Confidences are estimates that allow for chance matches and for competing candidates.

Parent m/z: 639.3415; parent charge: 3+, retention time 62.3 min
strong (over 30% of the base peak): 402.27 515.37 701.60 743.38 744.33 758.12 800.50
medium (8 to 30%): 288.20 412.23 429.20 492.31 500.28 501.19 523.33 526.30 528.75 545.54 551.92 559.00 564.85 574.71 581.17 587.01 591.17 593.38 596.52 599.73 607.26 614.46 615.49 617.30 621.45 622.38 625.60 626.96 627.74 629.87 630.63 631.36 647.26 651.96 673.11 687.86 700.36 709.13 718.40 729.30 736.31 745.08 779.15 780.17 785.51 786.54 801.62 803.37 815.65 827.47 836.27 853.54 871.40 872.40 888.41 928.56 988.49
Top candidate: SAQAAAFAAAQGAGEVLNLR - almost certain, 99%
Monoisotopic mass: 1914.9912 Da
Precursor mass error: +6.0 ppm
Explained intensity: 50%
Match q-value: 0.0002
Neutral mass: 1915.003 Da
Explained peaks: 288.20 = y(2), 402.27 = y(3), 515.37 = y(4), 614.46 = y(5), 743.38 = y(6), 800.50 = y(7), 928.56 = y(9), 528.75 = y(10) 2+, 709.13 = y(14) 2+, 815.65 = y(17) 2+, 429.20 = b(5), 500.28 = b(6), 647.26 = b(7), 718.40 = b(8), 988.49 = b(11), 523.33 = b(12) 2+, 559.00 = b(13) 2+, 651.96 = b(15) 2+, 701.60 = b(16) 2+, 758.12 = b(17) 2+, 853.54 = y(8)-H2O, 412.23 = b(5)-NH3, 871.40 = b(19) 2+ or y(8), 801.62 = y(7) M+1

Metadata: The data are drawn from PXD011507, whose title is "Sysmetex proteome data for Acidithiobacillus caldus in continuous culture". Material from Acidithiobacillus caldus was analysed. Conditions of this sample: strain: DSM 8584; genome: GCF_000175575.2; setting: axenic continuous culture, 38 °C; medium: Mackintosh basal salt medium with 5 mM potassium tetrathionate, pH 2.0. Proteolytic enzyme: trypsin. For these measurements the instrument was LTQ Orbitrap Elite and fragmentation was done by CID. Low-resolution MS/MS; allow 0.5 m/z on fragment masses.